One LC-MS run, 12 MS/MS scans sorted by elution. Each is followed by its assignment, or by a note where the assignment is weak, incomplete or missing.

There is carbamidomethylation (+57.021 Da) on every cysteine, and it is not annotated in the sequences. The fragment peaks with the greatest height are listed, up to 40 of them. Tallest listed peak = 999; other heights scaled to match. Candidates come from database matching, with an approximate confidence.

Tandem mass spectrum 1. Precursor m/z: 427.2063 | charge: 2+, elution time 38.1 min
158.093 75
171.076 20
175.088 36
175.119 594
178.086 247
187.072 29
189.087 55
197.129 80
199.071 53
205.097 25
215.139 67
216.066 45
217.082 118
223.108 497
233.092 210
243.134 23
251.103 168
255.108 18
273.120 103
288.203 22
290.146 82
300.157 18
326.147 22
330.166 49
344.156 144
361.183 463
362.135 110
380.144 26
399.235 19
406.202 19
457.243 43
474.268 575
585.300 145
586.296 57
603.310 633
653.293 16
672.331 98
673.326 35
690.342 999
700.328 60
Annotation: 690.342: y6; 603.310: y5; 175.119: y1; 474.268: y4; 223.108: a2; 361.183: y3; 233.092: b2-H2O; 251.103: b2; 585.300: y5-H2O; 344.156: y3-NH3; 217.082: internal SE; 362.135: b3-H2O; 273.120: y2-NH3; 672.331: y6-H2O; 290.146: y2; 158.093: y1-NH3; 215.139: internal EI-CO; 189.087: internal SE-CO; 199.071: internal SE-H2O; 330.166: internal SEI; 457.243: y4-NH3; 187.072: internal AD; 380.144: b3; 243.134: internal EI; 300.157: internal IAD
Peptide matches: {"YSEIADR": "99%"}
Bonds covered: 6 of 6 | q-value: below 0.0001 | Protein match: Phospho-2-dehydro-3-deoxyheptonate aldolase (SPO1942, Q5LS28) | Order not fixed by the main ion series: none

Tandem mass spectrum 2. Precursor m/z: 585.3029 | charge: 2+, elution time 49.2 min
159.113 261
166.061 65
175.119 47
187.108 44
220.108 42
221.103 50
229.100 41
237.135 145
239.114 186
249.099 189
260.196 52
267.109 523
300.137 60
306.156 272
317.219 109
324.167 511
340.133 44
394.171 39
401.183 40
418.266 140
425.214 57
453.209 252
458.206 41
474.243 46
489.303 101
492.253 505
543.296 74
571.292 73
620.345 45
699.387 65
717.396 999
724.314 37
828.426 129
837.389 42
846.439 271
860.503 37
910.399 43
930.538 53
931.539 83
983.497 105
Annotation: 717.396: y7; 267.109: internal HE; 324.167: b3; 492.253: y9²⁺; 306.156: b3-H2O; 846.439: y8; 159.113: a2; 453.209: b4; 249.099: internal HE-H2O; 239.114: internal HE-CO; 237.135: internal VH; 418.266: y4; 828.426: y8-H2O; 317.219: y3; 983.497: y9; 489.303: y5; 571.292: internal PMATGL; 699.387: y7-H2O; 300.137: internal PMA; 425.214: a4; 260.196: y2; 620.345: y6; 187.108: b2; 458.206: internal PMATG; 229.100: internal PM; 401.183: internal PMAT
Peptide matches: {"SVHEPMATGLK": "99%"}
Bonds covered: 8 of 10 | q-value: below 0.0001 | Protein match: ATP synthase subunit alpha (atpA, Q5LNN9) | Order not fixed by the main ion series: S1-V2, L10-K11

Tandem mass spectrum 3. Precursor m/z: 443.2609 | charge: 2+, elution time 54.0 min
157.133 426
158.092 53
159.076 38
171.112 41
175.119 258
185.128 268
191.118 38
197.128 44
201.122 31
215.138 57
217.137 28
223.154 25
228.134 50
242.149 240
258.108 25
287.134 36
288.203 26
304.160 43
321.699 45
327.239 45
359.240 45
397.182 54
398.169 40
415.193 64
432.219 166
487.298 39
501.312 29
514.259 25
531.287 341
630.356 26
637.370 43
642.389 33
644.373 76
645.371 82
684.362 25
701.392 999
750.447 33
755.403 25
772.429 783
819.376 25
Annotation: 701.392: y6; 772.429: y7; 157.133: a2; 531.287: y4; 185.128: b2; 175.119: y1; 242.149: b3; 432.219: y3; 644.373: y5; 415.193: y3-NH3; 158.092: y1-NH3; 228.134: internal VQ; 304.160: y2; 171.112: internal GL; 287.134: y2-NH3; 755.403: y7-NH3; 684.362: y6-NH3; 258.108: internal QE; 514.259: y4-NH3
Peptide matches: {"IAGLVQER": "99%"}
Bonds covered: 7 of 7 | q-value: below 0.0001 | Protein match: Response regulator (SPO0931, Q5LUX1) | Order not fixed by the main ion series: none

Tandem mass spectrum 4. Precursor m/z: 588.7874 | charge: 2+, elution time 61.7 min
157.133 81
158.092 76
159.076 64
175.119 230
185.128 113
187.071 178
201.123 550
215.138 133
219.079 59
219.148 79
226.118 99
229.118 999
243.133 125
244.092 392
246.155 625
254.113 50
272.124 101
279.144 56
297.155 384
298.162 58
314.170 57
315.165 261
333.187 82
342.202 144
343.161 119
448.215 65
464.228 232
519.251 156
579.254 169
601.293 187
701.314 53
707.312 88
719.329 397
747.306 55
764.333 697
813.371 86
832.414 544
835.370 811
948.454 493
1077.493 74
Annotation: 229.118: b2; 835.370: y8; 764.333: y7; 201.123: a2; 948.454: y9; 464.228: y4; 175.119: y1; 579.254: y5; 342.202: b3; 215.138: internal EI-CO; 243.133: internal EI; 185.128: internal IA; 707.312: y6; 333.187: y3; 157.133: internal IA-CO; 158.092: y1-NH3; 1077.493: y10; 159.076: internal TG; 314.170: internal EIA; 747.306: y7-NH3
Peptide matches: {"VEIAGQDMTGR": "99%"}
Bonds covered: 9 of 10 | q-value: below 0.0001 | Protein match: Lipoprotein-releasing system ATP-binding protein LolD (lolD, Q5LUD0) | Order not fixed by the main ion series: T9-G10
Apparently also in the isolation window: ADGVLEAASDAR, 2+, precursor 587.79. Ions: 187.071: b2; 244.092: b3; 246.155: y2; 343.161: b4; 448.215: y4; 519.251: y5; 719.329: y7; 832.414: y8

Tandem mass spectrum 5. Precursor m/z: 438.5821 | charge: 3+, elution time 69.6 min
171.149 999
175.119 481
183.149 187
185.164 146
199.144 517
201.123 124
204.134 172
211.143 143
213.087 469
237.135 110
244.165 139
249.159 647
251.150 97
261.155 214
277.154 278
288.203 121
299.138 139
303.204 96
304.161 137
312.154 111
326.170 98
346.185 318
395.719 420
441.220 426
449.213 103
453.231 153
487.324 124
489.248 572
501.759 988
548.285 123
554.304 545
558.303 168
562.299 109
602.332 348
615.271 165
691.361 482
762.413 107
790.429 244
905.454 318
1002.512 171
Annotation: 171.149: a2; 501.759: y8²⁺; 554.304: y4; 199.144: b2; 691.361: y5; 175.119: y1; 213.087: internal PD; 441.220: y3; 395.719: y6²⁺; 905.454: y7; 346.185: y5²⁺; 790.429: y6; 183.149: internal LP-CO; 1002.512: y8; 558.303: y9²⁺; 453.231: y7²⁺; 211.143: internal LP; 304.161: y2; 312.154: internal PDV; 237.135: internal VH; 562.299: internal PDVHL; 449.213: internal PDVH; 326.170: internal LPD; 251.150: internal HL
Peptide matches: {"VVLPDVHLHER": "99%"}
Bonds covered: 9 of 10 | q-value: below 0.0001 | Protein match: MaoC family protein/phosphate acetyl/butaryl transferase (SPO0115, Q5LWR7) | Order not fixed by the main ion series: none

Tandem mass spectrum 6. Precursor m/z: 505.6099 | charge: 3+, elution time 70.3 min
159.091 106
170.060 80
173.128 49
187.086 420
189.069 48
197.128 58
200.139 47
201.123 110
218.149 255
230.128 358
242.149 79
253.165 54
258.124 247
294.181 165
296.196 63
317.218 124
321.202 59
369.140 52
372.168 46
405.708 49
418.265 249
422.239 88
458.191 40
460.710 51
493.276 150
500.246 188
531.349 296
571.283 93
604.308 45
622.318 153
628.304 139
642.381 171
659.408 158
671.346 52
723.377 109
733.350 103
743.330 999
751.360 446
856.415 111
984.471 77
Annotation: 743.330: b7; 531.349: y5; 218.149: y2; 418.265: y4; 500.246: b4; 642.381: y6-NH3; 659.408: y6; 628.304: b6; 317.218: y3; 856.415: b8; 201.123: y2-NH3; 571.283: b5; 242.149: internal LQ; 984.471: b9; 321.202: y6-H2O²⁺; 253.165: b2-NH3; 200.139: y2-H2O; 372.168: b7²⁺
Peptide matches: {"LRDDAGDLQITVAK": "99%"}
Bonds covered: 9 of 13 | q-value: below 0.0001 | Protein match: Na(+)-translocating NADH-quinone reductase subunit C (nqrC, Q5LLI9) | Order not fixed by the main ion series: L1-D4, A13-K14
Apparently also in the isolation window: AWEEAGAFK, 2+, precursor 504.74. Ions: 258.124: b2; 294.181: y2; 422.239: y4; 493.276: y5; 622.318: y6; 751.360: y7

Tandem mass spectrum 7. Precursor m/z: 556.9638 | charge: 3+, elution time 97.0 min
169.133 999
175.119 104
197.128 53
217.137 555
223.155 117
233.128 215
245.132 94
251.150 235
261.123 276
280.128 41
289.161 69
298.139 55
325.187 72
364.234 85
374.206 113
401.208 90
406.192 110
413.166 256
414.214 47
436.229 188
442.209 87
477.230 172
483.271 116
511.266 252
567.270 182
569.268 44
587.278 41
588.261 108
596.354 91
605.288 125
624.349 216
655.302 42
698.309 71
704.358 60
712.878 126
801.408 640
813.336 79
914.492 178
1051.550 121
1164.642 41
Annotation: 801.408: y8; 217.137: a2; 511.266: internal PYLH; 624.349: internal PYLHL; 914.492: y9; 477.230: y5; 712.878: y13²⁺; 605.288: y6; 1051.550: y10; 483.271: b8²⁺; 374.206: internal PYL; 406.192: y4; 588.261: y6-NH3; 245.132: b2; 401.208: y8²⁺; 364.234: internal LHL; 325.187: internal PVQ; 704.358: y7; 414.214: internal YLH; 587.278: y6-H2O; 1164.642: y11
Peptide matches: {"LMPYLHLPVQAGSDK": "99%"}
Bonds covered: 9 of 14 | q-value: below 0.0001 | Protein match: tRNA-2-methylthio-N(6)-dimethylallyladenosine synthase (miaB, Q5LLM0) | Order not fixed by the main ion series: L1-M2, P3-Y4, G12-K15

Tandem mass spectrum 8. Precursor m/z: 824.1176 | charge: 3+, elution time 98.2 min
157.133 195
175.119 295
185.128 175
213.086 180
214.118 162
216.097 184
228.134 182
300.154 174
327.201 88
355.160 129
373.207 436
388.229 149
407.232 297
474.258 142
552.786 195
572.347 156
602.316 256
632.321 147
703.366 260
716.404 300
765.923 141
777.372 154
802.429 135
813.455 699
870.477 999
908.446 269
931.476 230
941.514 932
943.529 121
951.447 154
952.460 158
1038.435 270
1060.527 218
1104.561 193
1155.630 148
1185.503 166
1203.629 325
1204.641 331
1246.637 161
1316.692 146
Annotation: 870.477: y9; 941.514: y10; 813.455: y8; 1204.641: b12 M+1; 1203.629: b12; 716.404: y7; 407.232: y8²⁺; 175.119: y1; 908.446: b9; 602.316: b12²⁺; 157.133: a2; 552.786: b11²⁺; 1104.561: b11; 216.097: internal ASG; 228.134: internal IN; 185.128: b2; 214.118: internal NV; 572.347: y5; 388.229: y3; 327.201: internal VIN
Peptide matches: {"LASGEEIHAPVVINVAGPGSAIVNR": "90%"}
Bonds covered: 11 of 24 | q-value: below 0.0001 | Protein match: Oxidoreductase, FAD-binding protein (SPO0567, Q5LVX8) | Order not fixed by the main ion series: L1-A2, S3-A9, P10-V11, I13-V15, G19-S20, A21-I22, V23-N24

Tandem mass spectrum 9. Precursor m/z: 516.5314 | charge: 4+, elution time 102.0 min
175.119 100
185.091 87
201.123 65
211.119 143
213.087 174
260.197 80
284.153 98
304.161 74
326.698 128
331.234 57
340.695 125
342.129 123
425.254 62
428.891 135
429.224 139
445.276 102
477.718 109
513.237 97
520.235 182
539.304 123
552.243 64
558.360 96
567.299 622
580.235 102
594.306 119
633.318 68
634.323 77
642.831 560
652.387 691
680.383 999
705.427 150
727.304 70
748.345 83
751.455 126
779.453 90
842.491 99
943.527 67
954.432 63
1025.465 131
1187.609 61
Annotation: 680.383: b8; 652.387: a8; 567.299: b7; 642.831: y11²⁺; 213.087: internal PD; 705.427: y6; 211.119: b2-NH3; 429.224: y11³⁺ M+1; 428.891: y11³⁺; 751.455: a9; 340.695: b8²⁺; 539.304: a7; 342.129: internal PDE; 594.306: y10²⁺; 445.276: y4; 580.235: internal PDETH; 842.491: y7; 284.153: b7²⁺; 558.360: y5; 779.453: b9; 185.091: internal PD-CO; 260.197: y2; 634.323: y11-NH3²⁺; 727.304: internal PDETHF; 943.527: y8; 1187.609: y10; 331.234: y3
Peptide matches: {"ARPGAGGLVPDETHFLNALK": "99%"}
Bonds covered: 11 of 19 | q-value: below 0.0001 | Protein match: Glutamate--cysteine ligase (gshA, Q5LMD8) | Order not fixed by the main ion series: A1-G7, D11-E12, L19-K20

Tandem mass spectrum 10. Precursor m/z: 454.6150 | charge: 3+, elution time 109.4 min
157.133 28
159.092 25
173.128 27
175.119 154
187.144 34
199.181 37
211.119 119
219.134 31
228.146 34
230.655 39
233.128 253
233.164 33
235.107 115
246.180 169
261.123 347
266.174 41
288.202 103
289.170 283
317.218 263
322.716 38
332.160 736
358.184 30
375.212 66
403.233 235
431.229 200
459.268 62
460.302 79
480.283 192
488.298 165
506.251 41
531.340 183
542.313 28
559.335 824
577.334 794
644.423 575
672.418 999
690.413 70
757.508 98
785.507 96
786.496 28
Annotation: 672.418: b6; 559.335: b5; 577.334: y5; 332.160: internal PYA; 644.423: a6; 261.123: internal PY; 289.170: y5²⁺; 317.218: y3; 233.128: internal PY-CO; 431.229: internal PYAV; 480.283: y4; 531.340: a5; 246.180: y2; 488.298: b4; 211.119: b2-NH3; 235.107: internal YA; 757.508: a7; 785.507: b7; 460.302: a4; 690.413: y6; 375.212: b3; 228.146: b2; 358.184: b3-NH3; 542.313: b5-NH3
Peptide matches: {"ARFLALLPYAVK": "99%"}
Bonds covered: 9 of 11 | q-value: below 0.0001 | Protein match: Small ribosomal subunit protein bS18 (rpsR, Q5LR49) | Order not fixed by the main ion series: A1-R2, V11-K12

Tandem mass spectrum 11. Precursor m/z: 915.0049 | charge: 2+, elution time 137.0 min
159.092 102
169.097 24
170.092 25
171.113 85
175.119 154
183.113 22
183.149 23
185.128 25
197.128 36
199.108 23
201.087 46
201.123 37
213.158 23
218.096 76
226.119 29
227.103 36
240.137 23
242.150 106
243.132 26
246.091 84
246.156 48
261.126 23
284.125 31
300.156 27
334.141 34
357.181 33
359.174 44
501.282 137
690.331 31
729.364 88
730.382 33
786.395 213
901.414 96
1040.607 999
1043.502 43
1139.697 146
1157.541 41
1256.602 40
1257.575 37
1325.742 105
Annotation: 1040.607: y10; 175.119: y1; 242.150: b3; 1325.742: y12; 159.092: imm W; 171.113: b2; 246.156: y2; 201.087: internal EA; 201.123: internal VT; 197.128: internal VP; 334.141: internal AFD; 690.331: b6; 185.128: internal LA; 213.158: internal IV; 183.113: internal VT-H2O
Peptide matches: {"GLAFDWVPVGIVVTEAR": "90%"}
Bonds covered: 7 of 16 | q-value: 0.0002 | Protein match: Transcriptional regulator, LuxR family/sensory box protein (SPO1346, Q5LTR7) | Order not fixed by the main ion series: G1-L2, F4-D5, P8-E15

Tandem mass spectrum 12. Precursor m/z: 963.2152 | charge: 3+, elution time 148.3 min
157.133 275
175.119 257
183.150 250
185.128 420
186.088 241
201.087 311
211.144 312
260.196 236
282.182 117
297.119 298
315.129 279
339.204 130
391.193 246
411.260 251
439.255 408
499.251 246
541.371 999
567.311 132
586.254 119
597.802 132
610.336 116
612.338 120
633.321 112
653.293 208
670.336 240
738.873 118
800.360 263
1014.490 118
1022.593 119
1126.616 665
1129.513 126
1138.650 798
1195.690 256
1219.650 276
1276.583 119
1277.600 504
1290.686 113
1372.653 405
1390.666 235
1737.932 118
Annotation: 541.371: y5; 1138.650: y20²⁺; 1126.616: y10; 185.128: b2; 297.119: internal EGQ-H2O; 315.129: internal EGQ; 157.133: a2; 499.251: b5; 260.196: y2; 339.204: internal QLP; 612.338: b6; 586.254: internal PMLED; 282.182: internal PAI
Peptide matches: {"LAEGQLPLQQTLDLLKPMLEDPAILK": "60%"}

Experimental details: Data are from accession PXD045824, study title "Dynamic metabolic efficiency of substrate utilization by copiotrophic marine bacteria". Species in the dataset: Alteromonas macleodii and Ruegeria pomeroyi DSS-3. Digestion enzyme: trypsin. The instrument was Orbitrap Fusion.